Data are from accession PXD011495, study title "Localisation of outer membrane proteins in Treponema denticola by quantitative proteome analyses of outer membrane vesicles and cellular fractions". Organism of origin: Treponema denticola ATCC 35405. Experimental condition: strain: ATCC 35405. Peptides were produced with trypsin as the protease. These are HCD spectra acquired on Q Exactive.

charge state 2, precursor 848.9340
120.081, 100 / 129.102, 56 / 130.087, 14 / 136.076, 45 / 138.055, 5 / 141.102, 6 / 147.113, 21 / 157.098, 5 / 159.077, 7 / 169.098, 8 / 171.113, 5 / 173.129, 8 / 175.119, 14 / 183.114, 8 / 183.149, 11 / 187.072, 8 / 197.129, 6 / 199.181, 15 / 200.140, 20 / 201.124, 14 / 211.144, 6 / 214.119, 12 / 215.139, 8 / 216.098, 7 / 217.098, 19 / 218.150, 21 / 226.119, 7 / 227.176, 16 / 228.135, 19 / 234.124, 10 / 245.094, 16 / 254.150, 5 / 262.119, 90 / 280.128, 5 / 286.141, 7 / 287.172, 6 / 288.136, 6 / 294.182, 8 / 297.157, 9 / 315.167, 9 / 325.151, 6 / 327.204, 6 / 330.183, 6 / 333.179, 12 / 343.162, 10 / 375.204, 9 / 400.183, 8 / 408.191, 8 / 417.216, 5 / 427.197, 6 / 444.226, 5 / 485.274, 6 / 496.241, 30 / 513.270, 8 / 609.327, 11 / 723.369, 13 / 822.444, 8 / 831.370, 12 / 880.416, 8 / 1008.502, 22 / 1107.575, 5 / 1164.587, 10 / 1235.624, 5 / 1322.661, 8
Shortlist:
#1 FNLSAGVGEVNIYDAK, 0.99
Monoisotopic mass: 1695.8468 Da
Backbone bonds with an ion: 13 of 15
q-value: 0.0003
Residues the ladder does not order: F1-N2, G8-E9
Fragment assignments:
| m/z | ion |
|---|---|
| 120.08 | imm(F) |
| 262.12 | b2 |
| 129.10 | y1-H2O |
| 136.08 | imm(Y) |
| 496.24 | y4 |
| 1008.50 | y9 |
| 147.11 | y1 |
| 218.15 | y2 |
| 200.14 | y2-H2O |
| 228.14 | int. NL |
| 245.09 | b2-NH3 |
| 130.09 | y1-NH3 |
| 201.12 | y2-NH3 |
| 723.37 | y6 |
| 333.18 | y3 |
| 214.12 | int. VN |
| 609.33 | y5 |
| 1164.59 | y11 |
| 234.12 | a2 |
| 343.16 | int. EVN |
| 315.17 | y3-H2O |
| 375.20 | b3 |
| 187.07 | int. GE |
| 1322.66 | y13 |
| 400.18 | int. GEVN |
| 822.44 | y7 |
| 286.14 | int. VGE |
| 159.08 | int. SA |
| 216.10 | int. SAG |
| 327.20 | int. VNI |
| 325.15 | int. EVN-H2O |
| 1235.62 | y12 |
| 1107.58 | y10 |
| 444.23 | b4-H2O |
| 157.10 | int. GV |